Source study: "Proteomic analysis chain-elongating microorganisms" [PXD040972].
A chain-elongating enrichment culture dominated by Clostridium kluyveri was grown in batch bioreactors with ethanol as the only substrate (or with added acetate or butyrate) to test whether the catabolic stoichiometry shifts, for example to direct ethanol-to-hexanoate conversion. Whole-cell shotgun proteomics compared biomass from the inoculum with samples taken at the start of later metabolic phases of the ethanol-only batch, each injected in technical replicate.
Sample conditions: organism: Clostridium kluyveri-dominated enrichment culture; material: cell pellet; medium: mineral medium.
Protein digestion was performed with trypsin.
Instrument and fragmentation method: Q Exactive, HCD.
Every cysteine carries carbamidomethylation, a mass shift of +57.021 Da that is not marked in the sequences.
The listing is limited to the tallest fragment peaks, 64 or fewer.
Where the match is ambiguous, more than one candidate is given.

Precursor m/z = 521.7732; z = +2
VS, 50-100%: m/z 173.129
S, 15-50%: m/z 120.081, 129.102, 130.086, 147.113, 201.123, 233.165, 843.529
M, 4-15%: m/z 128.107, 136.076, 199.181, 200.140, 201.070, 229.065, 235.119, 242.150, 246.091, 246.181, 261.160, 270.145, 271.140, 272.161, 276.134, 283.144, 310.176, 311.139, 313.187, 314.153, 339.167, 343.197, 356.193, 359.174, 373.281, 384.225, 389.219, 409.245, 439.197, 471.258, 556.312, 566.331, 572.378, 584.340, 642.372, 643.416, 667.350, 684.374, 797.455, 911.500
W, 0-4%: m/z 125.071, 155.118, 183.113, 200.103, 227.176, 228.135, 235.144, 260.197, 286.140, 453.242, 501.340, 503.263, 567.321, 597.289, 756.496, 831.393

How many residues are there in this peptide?
8 residues.

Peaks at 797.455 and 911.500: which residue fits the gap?
Gap of 114.045 observed, consistent with residue mass 114.043 for asparagine (N).

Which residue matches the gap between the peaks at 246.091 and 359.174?
They sit 113.083 apart, and that matches leucine or isoleucine (L/I) (residue mass 113.084).

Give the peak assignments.
| m/z | ion |
|---|---|
| 147.113 | y1 |
| 246.181 | y2 |
| 409.245 | y3 |
| 556.312 | y4 |
| 684.374 | y5 |
| 797.455 | y6 |
| 911.500 | y7 |
| 246.091 | b2 |
| 359.174 | b3 |
| 129.102 | y1-H2O |
| 130.086 | y1-NH3 |
| 270.145 | y4-NH3 2+ |
| 667.350 | y5-NH3 |
| 229.065 | b2-NH3 |
| 356.193 | internal-NLQ |
| 389.219 | internal-LQF |
| 439.197 | internal-QFY |
| 503.263 | internal-NLQF |
| 120.081 | imm F |
| 136.076 | imm Y |

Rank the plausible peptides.
MNLQFYVK, 0.99

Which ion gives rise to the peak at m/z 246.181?
For m/z 246.181, the assignment is y2: the last 2 residues (VK), charge 1+.

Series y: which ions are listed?
y1, y2, y3, y4, y5, y6 and y7.